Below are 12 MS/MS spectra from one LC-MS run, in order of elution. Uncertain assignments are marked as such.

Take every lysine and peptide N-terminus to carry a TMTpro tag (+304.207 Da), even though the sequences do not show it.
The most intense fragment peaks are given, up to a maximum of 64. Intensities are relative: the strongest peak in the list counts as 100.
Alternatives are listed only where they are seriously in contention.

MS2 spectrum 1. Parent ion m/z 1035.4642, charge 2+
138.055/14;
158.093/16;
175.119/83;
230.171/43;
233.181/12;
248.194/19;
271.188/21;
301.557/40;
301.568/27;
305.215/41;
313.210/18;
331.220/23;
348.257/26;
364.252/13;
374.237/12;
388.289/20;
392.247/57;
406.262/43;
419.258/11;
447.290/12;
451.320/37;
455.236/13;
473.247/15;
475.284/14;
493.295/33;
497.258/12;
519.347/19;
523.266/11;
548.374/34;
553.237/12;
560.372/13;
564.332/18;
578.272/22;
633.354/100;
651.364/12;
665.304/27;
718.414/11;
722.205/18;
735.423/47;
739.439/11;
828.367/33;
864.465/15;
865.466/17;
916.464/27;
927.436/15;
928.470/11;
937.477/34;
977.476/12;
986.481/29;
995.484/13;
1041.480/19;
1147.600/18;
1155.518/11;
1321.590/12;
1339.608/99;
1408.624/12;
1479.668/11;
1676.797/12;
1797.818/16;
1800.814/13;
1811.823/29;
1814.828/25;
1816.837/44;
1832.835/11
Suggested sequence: STAS[Phospho]PSNNVYSGGSMAR
Estimated confidence: favoured
Competing matches: STASPS[Phospho]NNVYSGGSMAR (outside chance)
Localization is not certain.
Protein: Serine/threonine-protein kinase MARK1 (Mark1, Q8VHJ5)
Fragment ions (top candidate):
y1-NH3+ 158.093
y1+ 175.119
intact tag 305.215
a1+ 364.252
b1+ 392.247
b2-H2O+ 475.284
b2+ 493.295
b3+ 564.332
y6+ 578.272
b4-H3PO4+ 633.354
y7+ 665.304
y9+ 927.436
precursor-H3PO4++ 986.481
y10+ 1041.480
y11+ 1155.518
y13-H2O+ 1321.590
y13+ 1339.608
y14-H3PO4+ 1408.624
y15-H3PO4+ 1479.668

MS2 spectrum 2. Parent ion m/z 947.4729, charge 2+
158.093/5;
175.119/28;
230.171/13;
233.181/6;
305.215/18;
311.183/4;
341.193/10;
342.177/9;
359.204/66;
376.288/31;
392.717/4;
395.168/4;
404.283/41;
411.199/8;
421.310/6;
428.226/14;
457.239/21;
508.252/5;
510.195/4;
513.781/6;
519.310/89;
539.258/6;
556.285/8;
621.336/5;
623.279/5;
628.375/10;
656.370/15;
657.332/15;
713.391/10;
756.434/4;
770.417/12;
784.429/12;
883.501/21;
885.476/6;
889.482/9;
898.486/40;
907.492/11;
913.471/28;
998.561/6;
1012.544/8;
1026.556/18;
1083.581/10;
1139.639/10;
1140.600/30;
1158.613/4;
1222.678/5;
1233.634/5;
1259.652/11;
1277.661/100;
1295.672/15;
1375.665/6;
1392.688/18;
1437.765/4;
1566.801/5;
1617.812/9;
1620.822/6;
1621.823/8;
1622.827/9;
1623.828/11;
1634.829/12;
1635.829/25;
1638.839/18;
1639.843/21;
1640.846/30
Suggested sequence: VDHGAEIITQS[Phospho]PSR
Estimated confidence: secure
PTMs: phosphorylation on S11 | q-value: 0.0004 | Protein: Microtubule-associated protein 2 (Map2, P20357)
Fragment ions:
y1-NH3+ 158.093
y1+ 175.119
intact tag 305.215
y3-H2O+ 341.193
y3-NH3+ 342.177
y3+ 359.204
a1+ 376.288
int(HGAE) 395.168
b1+ 404.283
y4-H3PO4+ 428.226
int(ITQS[Phospho]) 510.195
b7++ 513.781
b2+ 519.310
y5-H3PO4+ 556.285
a3+ 628.375
b3+ 656.370
y6-H3PO4+ 657.332
b4+ 713.391
a5+ 756.434
y7-H3PO4+ 770.417
b5+ 784.429
y8-H3PO4+ 883.501
a6+ 885.476
precursor-H3PO4++ 898.486
b6+ 913.471
a7+ 998.561
y9-H3PO4+ 1012.544
b7+ 1026.556
y10-H3PO4+ 1083.581
b8+ 1139.639
y11-H3PO4+ 1140.600
b9-H2O+ 1222.678
y12-H3PO4+ 1277.661
y13-H3PO4+ 1392.688
b11-H3PO4+ 1437.765

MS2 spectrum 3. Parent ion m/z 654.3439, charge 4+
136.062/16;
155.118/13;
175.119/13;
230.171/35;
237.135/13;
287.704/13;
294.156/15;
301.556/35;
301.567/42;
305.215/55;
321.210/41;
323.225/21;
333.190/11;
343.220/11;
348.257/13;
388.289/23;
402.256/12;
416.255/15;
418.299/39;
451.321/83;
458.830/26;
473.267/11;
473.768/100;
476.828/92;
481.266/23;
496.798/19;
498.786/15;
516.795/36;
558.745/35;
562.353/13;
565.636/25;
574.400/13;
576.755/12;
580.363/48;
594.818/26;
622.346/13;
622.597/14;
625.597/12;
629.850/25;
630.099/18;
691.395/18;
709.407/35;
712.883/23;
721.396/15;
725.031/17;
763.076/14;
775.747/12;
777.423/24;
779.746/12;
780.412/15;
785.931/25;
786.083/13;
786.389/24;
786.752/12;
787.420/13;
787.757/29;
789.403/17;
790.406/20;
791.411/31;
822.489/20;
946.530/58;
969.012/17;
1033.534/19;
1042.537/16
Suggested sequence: IRQEDGQGPRPSS[Phospho]IEEK
Estimated confidence: uncertain
Competing matches: IRQEDGQGPRPS[Phospho]SIEEK (uncertain)
Localization is not certain.
Protein: Caskin-1 (Caskin1, Q6P9K8)
Fragment ions (top candidate):
b2++ 287.704
intact tag 305.215
b3-NH3++ 343.220
b4++ 416.255
b1+ 418.299
y1+ 451.321
b5++ 473.768
b10+++ 481.266
y2-H2O+ 562.353
b2+ 574.400
y2+ 580.363
b8++ 594.818
precursor-H3PO4++++ 629.850
precursor-H3PO4++++ isotope 630.099
y3-H2O+ 691.395
y3+ 709.407
b10-NH3++ 712.883
b10++ 721.396
y12-H3PO4++ 785.931
y4+ 822.489
b5+ 946.530
b15-H3PO4++ 969.012
b16-H3PO4++ 1033.534

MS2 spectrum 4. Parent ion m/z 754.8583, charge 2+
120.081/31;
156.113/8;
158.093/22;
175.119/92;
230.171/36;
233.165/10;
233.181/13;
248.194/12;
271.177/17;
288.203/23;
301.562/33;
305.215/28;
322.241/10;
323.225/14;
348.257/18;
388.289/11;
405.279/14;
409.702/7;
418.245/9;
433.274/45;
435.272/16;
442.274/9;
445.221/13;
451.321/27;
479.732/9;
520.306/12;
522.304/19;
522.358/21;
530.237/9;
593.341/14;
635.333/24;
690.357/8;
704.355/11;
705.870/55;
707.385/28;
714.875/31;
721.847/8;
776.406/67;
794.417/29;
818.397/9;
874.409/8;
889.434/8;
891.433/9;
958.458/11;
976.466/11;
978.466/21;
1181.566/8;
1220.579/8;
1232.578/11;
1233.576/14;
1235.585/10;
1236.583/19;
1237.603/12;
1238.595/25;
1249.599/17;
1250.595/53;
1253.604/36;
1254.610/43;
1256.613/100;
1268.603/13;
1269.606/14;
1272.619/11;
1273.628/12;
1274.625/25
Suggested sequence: QSDS[Phospho]NASFLR
Estimated confidence: secure
PTMs: phosphorylation on S4 | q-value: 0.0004
Fragment ions:
imm(F) 120.081
y1-NH3+ 158.093
y1+ 175.119
y2-NH3+ 271.177
y2+ 288.203
intact tag 305.215
a1+ 405.279
y3-NH3+ 418.245
b1+ 433.274
y3+ 435.272
b2+ 520.306
y4+ 522.304
y5+ 593.341
b3+ 635.333
y6-NH3+ 690.357
b4-H3PO4+ 704.355
precursor-H3PO4++ 705.870
y6+ 707.385
y7-H3PO4+ 776.406
b5-H3PO4+ 818.397
b6-H3PO4+ 889.434
y8-H3PO4+ 891.433
b7-H3PO4+ 976.466
y9-H3PO4+ 978.466

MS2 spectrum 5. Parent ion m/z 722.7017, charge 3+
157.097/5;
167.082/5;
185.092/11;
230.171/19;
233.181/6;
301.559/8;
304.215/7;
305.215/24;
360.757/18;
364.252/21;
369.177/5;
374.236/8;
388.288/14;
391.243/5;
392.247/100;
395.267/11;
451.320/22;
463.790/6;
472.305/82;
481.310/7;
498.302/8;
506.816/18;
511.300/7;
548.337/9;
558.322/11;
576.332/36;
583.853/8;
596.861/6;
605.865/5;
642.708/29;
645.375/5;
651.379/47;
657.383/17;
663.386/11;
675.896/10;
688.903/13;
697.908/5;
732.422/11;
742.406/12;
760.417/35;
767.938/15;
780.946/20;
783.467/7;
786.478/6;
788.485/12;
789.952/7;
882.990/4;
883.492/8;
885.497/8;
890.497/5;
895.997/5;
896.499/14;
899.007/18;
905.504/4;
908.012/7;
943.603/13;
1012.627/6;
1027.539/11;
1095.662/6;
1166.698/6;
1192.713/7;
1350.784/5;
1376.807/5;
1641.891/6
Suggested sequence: SPSPSPTS[Phospho]PGS[Phospho]LRK
Estimated confidence: probable
Competing matches: SPSPSPT[Phospho]SPGS[Phospho]LRK (outside chance)
Localization is not certain.
PTMs: phosphorylation on S8 and phosphorylation on S11 | Protein: Serine/threonine-protein kinase DCLK1 (Dclk1, Q9JLM8)
Fragment ions (top candidate):
int(PS-CO) 157.097
int(PS-H2O) 167.082
int(PS) 185.092
y2++ 304.215
intact tag 305.215
y3++ 360.757
a1+ 364.252
int(PSPS) 369.177
b1+ 392.247
y4-H3PO4++ 395.267
y1+ 451.320
y6-H3PO4++ 472.305
a3+ 548.337
b3-H2O+ 558.322
b3+ 576.332
a5+ 732.422
b5-H2O+ 742.406
b5+ 760.417
y6-H3PO4+ 943.603
b8-H3PO4+ 1027.539

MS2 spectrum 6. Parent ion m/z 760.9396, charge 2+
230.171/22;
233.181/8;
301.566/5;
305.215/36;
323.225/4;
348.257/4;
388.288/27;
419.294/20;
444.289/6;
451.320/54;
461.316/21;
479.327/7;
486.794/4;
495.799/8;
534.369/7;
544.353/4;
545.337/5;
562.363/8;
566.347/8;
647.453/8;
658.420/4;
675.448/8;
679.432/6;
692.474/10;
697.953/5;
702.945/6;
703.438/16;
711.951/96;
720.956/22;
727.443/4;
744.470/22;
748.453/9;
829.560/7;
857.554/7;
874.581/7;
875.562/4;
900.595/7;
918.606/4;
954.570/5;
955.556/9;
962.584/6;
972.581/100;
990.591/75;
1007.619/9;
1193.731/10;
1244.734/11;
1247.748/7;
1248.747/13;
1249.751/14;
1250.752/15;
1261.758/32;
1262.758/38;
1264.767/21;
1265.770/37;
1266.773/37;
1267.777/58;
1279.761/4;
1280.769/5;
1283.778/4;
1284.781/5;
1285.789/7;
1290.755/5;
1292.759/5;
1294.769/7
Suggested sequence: RTLS[Phospho]IDK
Estimated confidence: uncertain
Competing matches: RTIS[Phospho]LDK (uncertain)
Mass alone cannot separate the I and L versions.
Fragment ions (top candidate):
intact tag 305.215
y1+ 451.320
b1+ 461.316
b6-H3PO4++ 486.794
a2+ 534.369
b2-H2O+ 544.353
b2-NH3+ 545.337
b2+ 562.363
y2+ 566.347
a3+ 647.453
b3-NH3+ 658.420
b3+ 675.448
y3+ 679.432
precursor-H3PO4++ 711.951
b4-H3PO4+ 744.470
y4-H3PO4+ 748.453
b5-H3PO4+ 857.554
y6-H3PO4+ 962.584
b6-H3PO4+ 972.581

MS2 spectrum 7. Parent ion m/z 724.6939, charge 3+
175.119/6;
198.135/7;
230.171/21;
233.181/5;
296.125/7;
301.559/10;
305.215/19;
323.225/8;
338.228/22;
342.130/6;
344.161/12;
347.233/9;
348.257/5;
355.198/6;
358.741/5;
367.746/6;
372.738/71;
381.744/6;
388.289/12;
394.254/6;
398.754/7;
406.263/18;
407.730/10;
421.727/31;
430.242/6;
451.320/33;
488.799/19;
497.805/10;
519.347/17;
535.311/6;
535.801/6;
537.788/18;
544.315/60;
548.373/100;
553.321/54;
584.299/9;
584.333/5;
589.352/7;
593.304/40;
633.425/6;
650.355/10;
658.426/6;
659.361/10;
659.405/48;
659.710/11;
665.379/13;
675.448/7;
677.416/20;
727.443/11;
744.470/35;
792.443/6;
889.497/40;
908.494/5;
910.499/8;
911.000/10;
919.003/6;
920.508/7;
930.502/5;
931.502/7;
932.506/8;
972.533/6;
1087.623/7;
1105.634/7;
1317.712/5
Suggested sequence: TIRS[Phospho]PYT[Phospho]PDEPK
Estimated confidence: probable
PTMs: phosphorylation on S4 and phosphorylation on T7 | Protein: Amyloid-beta A4 precursor protein-binding family A member 1 (Apba1, B2RUJ5)
Fragment ions:
intact tag 305.215
b3++ 338.228
int(PDE) 342.130
b4-H3PO4++ 372.738
b1+ 406.263
b4++ 421.727
y1+ 451.320
b2+ 519.347
y2+ 548.373
b7-H3PO4++ 593.304
b3-NH3+ 658.426
y3-H2O+ 659.405
b3+ 675.448
y3+ 677.416
b4-H3PO4+ 744.470
y4+ 792.443
y5+ 889.497
y6-H3PO4+ 972.533

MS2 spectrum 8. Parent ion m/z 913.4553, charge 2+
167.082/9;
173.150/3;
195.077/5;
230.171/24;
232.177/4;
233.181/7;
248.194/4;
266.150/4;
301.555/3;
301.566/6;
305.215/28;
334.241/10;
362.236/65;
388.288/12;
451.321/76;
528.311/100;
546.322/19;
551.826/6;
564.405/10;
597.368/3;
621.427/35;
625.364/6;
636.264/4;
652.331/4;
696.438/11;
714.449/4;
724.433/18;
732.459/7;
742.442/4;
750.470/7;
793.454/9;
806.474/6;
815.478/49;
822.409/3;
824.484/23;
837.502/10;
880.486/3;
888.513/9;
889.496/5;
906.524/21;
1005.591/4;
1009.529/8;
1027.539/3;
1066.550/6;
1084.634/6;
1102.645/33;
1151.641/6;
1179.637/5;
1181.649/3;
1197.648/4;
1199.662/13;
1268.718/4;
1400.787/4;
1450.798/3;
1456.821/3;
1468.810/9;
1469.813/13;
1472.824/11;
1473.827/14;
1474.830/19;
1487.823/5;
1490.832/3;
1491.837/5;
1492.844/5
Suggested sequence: GPS[Phospho]PVS[Phospho]SEGIK
Estimated confidence: probable
PTMs: phosphorylation on S3 and phosphorylation on S6 | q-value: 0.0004 | Protein: Solute carrier family 12 member 5 (Slc12a5, Q91V14)
Fragment ions:
intact tag 305.215
a1+ 334.241
b1+ 362.236
y1+ 451.321
b3-H3PO4+ 528.311
y8-H3PO4++ 551.826
y2+ 564.405
y3+ 621.427
b4-H3PO4+ 625.364
b5-H3PO4+ 724.433
y4-H2O+ 732.459
y4+ 750.470
b5+ 822.409
y5+ 837.502
y6-H3PO4+ 906.524
y7-H3PO4+ 1005.591
y8-H3PO4+ 1102.645

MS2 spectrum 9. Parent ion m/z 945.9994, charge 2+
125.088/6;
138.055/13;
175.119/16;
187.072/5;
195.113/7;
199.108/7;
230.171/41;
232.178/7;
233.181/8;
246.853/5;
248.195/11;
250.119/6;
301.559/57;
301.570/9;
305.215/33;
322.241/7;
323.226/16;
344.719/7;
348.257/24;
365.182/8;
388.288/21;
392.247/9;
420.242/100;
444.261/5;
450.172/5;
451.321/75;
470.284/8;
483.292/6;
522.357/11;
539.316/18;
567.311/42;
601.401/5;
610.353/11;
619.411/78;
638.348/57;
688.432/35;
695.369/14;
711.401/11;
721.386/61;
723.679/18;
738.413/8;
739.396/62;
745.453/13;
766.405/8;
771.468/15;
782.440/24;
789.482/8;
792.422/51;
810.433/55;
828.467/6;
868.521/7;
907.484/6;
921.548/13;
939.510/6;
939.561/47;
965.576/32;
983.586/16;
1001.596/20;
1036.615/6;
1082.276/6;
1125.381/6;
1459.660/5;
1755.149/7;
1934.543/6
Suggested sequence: DFATAPPTS[Phospho]PAK
Estimated confidence: secure
PTMs: phosphorylation on S9 | Protein: Autophagy-related protein 2 homolog B (Atg2b, Q80XK6)
Fragment ions:
int(PP) 195.113
int(PT) 199.108
intact tag 305.215
a1+ 392.247
b1+ 420.242
y1+ 451.321
y2+ 522.357
a2+ 539.316
b2+ 567.311
y3-H2O+ 601.401
a3+ 610.353
y3+ 619.411
b3+ 638.348
y4-H3PO4+ 688.432
a4+ 711.401
b4-H2O+ 721.386
b4+ 739.396
a5+ 782.440
y5-H3PO4+ 789.482
b5-H2O+ 792.422
b5+ 810.433
b6+ 907.484
y7-H3PO4+ 983.586

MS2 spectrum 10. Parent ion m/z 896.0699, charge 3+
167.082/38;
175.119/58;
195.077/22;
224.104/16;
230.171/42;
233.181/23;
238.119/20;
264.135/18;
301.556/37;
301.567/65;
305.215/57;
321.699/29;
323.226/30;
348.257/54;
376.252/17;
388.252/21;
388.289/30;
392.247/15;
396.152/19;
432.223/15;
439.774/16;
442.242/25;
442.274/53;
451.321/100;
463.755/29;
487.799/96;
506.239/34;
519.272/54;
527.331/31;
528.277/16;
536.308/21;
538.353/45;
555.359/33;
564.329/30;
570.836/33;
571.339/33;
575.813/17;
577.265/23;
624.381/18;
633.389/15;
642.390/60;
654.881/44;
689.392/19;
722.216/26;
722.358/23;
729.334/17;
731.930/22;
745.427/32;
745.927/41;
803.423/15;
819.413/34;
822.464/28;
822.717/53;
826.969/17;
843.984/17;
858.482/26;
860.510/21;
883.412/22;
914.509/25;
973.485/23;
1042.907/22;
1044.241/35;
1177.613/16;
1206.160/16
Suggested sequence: HISSS[Phospho]QELLGDGPPGPGS[Phospho]PM[Oxidation]SR
Estimated confidence: uncertain
Competing matches: HISS[Phospho]SQELLGDGPPGPGS[Phospho]PM[Oxidation]SR (outside chance)
Localization is not certain.
Protein: Caskin-1 (Caskin1, Q6P9K8)
Fragment ions (top candidate):
y1+ 175.119
intact tag 305.215
b3++ 321.699
y4-CH4SO+ 442.242
b1+ 442.274
b6-H3PO4++ 463.755
y4+ 506.239
b7-H3PO4++ 528.277
b2+ 555.359
b7++ 577.265
b3-H2O+ 624.381
b3+ 642.390
y7-H3PO4+ 729.334
y9-H3PO4+ 883.412

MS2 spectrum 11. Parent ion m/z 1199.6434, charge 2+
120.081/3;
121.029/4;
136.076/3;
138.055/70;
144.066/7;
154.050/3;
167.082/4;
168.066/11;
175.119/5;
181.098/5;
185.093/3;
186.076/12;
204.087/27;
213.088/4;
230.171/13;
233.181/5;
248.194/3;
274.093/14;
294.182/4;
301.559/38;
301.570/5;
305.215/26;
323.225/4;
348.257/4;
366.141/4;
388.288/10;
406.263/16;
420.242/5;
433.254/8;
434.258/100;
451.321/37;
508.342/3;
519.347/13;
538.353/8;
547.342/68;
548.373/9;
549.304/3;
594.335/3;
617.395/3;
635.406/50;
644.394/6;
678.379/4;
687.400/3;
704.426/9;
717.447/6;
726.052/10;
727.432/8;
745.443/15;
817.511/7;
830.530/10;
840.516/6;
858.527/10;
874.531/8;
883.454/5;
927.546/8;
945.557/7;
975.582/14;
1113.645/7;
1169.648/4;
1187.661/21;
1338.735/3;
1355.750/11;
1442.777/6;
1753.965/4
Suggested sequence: ELPTLSPAPDTGLS[Phospho]PSK
Estimated confidence: secure
PTMs: phosphorylation on S14 | Protein: Phosphatidylinositol 4-kinase beta (Pi4kb, Q8BKC8)
Fragment ions:
int(SP-H2O) 167.082
int(SP) 185.093
int(PD) 213.088
intact tag 305.215
a1+ 406.263
b1+ 434.258
y1+ 451.321
a2+ 519.347
y2+ 538.353
b2+ 547.342
y9-H3PO4++ 594.335
y3-H2O+ 617.395
y3+ 635.406
b3+ 644.394
y11-H3PO4++ 678.379
y4-H3PO4+ 704.426
a4+ 717.447
b4-H2O+ 727.432
b4+ 745.443
y5-H3PO4+ 817.511
a5+ 830.530
b5-H2O+ 840.516
b5+ 858.527
y6-H3PO4+ 874.531
b6-H2O+ 927.546
b6+ 945.557
y7-H3PO4+ 975.582
b8+ 1113.645
y9-H3PO4+ 1187.661
y11-H3PO4+ 1355.750
y12-H3PO4+ 1442.777
y15-H3PO4+ 1753.965

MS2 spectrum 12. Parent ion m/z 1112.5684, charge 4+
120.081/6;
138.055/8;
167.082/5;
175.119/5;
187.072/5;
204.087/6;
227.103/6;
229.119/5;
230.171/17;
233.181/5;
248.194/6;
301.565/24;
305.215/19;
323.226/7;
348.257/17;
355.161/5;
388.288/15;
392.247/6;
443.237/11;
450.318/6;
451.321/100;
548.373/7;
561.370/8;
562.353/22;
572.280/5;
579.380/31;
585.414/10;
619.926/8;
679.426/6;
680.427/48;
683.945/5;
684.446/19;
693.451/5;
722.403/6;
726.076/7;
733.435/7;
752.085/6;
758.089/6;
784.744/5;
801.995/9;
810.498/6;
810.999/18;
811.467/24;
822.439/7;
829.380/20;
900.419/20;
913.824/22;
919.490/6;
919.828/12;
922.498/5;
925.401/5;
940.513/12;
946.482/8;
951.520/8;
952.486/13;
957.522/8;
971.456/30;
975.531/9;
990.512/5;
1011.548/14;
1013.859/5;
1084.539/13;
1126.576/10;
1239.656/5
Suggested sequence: KKS[Phospho]EPSS[Phospho]PDHGSSAIEQDLAALDAEMTQK
Estimated confidence: uncertain
Competing matches: KKS[Phospho]EPS[Phospho]SPDHGSSAIEQDLAALDAEMTQK (outside chance); KKS[Phospho]EPSSPDHGS[Phospho]SAIEQDLAALDAEMTQK (outside chance); KKS[Phospho]EPSSPDHGSS[Phospho]AIEQDLAALDAEMTQK (outside chance)
Localization is not certain.
Fragment ions (top candidate):
int(DA) 187.072
int(EP) 227.103
int(DL) 229.119
intact tag 305.215
y1+ 451.321
y2-H2O+ 561.370
y2-NH3+ 562.353
y2+ 579.380
b2++ 585.414
b3-H3PO4++ 619.926
y3+ 680.427
b4-H3PO4++ 684.446
b4++ 733.435
y4+ 811.467
y5-H2O+ 922.498
y5+ 940.513
y15++ 990.512
y6+ 1011.548
y7+ 1126.576
y8+ 1239.656

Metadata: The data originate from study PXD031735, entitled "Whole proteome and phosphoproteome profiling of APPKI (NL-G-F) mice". The sample material stems from Mus musculus. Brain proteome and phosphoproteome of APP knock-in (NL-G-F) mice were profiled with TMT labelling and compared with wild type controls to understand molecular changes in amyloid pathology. Brains lysed, digested, labeled with 16 TMT tags and pooled; basic pH RP fractionation, 95% phosphopeptide enrichment and 5% whole proteome; nano-LC 2.5 h (proteome) or 4 h (phospho) gradient on Q Exactive HF. Recorded for this sample: material: brain. The enzyme used for digestion was trypsin. The measurements used Q Exactive HF as the mass spectrometer and HCD for fragmentation.